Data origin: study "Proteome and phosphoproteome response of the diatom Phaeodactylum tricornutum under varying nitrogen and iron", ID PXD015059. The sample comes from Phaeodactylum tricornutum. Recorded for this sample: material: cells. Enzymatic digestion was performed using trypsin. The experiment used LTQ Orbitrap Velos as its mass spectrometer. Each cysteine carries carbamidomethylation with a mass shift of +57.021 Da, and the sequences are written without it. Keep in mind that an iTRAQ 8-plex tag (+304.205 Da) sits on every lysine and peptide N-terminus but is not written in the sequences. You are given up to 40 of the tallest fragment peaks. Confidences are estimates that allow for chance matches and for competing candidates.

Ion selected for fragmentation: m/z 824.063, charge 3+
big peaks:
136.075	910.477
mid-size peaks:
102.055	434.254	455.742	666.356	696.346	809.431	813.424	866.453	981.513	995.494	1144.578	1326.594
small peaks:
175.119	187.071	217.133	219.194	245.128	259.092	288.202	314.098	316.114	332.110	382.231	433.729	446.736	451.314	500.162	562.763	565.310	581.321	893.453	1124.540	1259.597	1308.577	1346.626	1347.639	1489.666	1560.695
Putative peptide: EFDLGEESDYAPFTNYLR
How sure: secure
Runners-up: none close
Modified residues: only the fixed ones; Calculated mass: 2469.1643 Da; Protein: SET domain-containing protein (PTTT1_LOCUS2480, A0A8J9RY90)
Peak assignments:
| m/z | ion |
|---|---|
| 102.055 | E immonium |
| 136.075 | Y immonium |
| 175.119 | y1 |
| 187.071 | internal-GE |
| 217.133 | internal-PF-CO |
| 245.128 | internal-PF |
| 259.092 | internal-EE |
| 288.202 | y2 |
| 314.098 | internal-ESD-H2O |
| 316.114 | internal-GEE |
| 332.110 | internal-ESD |
| 434.254 | b1 |
| 446.736 | y7-H2O^2 |
| 455.742 | y7^2 |
| 565.310 | y4 |
| 581.321 | b2 |
| 666.356 | y5 |
| 696.346 | b3 |
| 809.431 | b4 |
| 813.424 | y6 |
| 866.453 | b5 |
| 893.453 | y7-NH3 |
| 910.477 | y7 |
| 981.513 | y8 |
| 995.494 | b6 |
| 1124.540 | b7 |
| 1144.578 | y9 |
| 1259.597 | y10 |
| 1308.577 | b9-H2O |
| 1326.594 | b9 |
| 1346.626 | y11 |
| 1347.639 | y11 iso1 |
| 1489.666 | b10 |
| 1560.695 | b11 |